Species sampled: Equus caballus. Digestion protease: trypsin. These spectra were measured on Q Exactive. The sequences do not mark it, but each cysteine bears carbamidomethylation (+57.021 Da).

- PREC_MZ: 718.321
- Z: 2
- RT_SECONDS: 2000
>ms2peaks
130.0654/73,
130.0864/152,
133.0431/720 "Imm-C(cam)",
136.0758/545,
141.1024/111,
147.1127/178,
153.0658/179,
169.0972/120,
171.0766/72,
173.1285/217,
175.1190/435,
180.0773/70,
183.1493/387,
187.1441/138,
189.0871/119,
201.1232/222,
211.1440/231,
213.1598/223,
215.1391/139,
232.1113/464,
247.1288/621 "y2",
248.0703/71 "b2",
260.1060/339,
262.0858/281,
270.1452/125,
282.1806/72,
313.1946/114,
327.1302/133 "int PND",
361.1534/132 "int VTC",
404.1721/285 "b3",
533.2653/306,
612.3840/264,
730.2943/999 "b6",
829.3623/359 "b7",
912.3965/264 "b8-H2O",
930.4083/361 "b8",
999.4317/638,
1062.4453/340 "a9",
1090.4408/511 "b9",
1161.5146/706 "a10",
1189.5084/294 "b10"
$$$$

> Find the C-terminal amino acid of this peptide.
The residue is aspartate (D).

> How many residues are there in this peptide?
Its length is 12 residues.

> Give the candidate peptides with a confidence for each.
SCRPNDVTCVLD, probability 0.99

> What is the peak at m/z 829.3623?
m/z 829.3623 corresponds to b7, i.e. the first 7 residues (SCRPNDV), charge 1+.

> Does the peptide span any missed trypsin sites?
The peptide contains none.

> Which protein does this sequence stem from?
Fibulin-1 (FBLN1, A0A3Q2GXX5), residues 582 to 593.